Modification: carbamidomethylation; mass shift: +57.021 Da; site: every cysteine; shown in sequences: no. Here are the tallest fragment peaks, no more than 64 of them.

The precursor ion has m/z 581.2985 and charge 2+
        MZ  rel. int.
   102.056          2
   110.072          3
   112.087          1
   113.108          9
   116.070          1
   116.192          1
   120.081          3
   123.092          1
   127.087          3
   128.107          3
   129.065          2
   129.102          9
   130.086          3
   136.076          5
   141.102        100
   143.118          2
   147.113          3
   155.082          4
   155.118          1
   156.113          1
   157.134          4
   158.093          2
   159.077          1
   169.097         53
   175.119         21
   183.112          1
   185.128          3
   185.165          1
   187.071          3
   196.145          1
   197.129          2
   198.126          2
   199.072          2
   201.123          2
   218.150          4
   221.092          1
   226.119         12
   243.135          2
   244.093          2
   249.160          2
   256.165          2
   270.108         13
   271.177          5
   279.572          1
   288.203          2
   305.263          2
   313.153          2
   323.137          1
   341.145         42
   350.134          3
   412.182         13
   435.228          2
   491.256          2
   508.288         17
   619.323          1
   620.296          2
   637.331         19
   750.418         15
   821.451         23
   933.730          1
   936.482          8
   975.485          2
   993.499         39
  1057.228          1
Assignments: y1+ = 175.119; y2+ = 288.203; y4+ = 508.288; y5+ = 637.331; y6+ = 750.418; y7+ = 821.451; y8+ = 936.482; y9+ = 993.499; b2+ = 169.097; b3+ = 226.119; b4+ = 341.145; b5+ = 412.182; y1-NH3+ = 158.093; y2-NH3+ = 271.177; y5-H2O+ = 619.323; y9-H2O+ = 975.485; b4-H2O+ = 323.137; a2+ = 141.102; a3+ = 198.126; a4+ = 313.153; int. AG = 129.065; int. AI-CO = 157.134; int. DA-CO = 159.077; int. AI = 185.128; int. DA = 187.071; int. GY = 221.092; int. IE = 243.135; int. AGD = 244.093; int. EGY = 350.134; E immonium = 102.056; R-NH3 immonium = 112.087; Y immonium = 136.076
Top hit: [Delta:H(2)C(2)]-AAGDAIEGYIR
Reliability: high
Theoretical neutral mass: 1160.5826 Da
Precursor mass error: -0.1 ppm
Matched intensity: 82%
Bond coverage: 8 of 10
Protein: Potassium binding protein Kbp (lysM, Q0KCT9)
Residues: 42-52
Observed mass: 1160.582 Da

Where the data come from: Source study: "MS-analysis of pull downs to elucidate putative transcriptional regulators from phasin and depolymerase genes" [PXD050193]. Taxonomy: Cupriavidus necator H16. Experimental condition: strain: Re2058/pCB113 (derived from H16); material: promoter pull-down eluate from crude protein extract; medium: mineral salts medium with canola oil and urea; treatment: promoter DNA pull-down. Proteins were digested with trypsin. The mass spectrometer used for acquisition was Q Exactive HF. These are deconvoluted peaks, so an ion of higher charge, the precursor included, can appear at its 1+ m/z.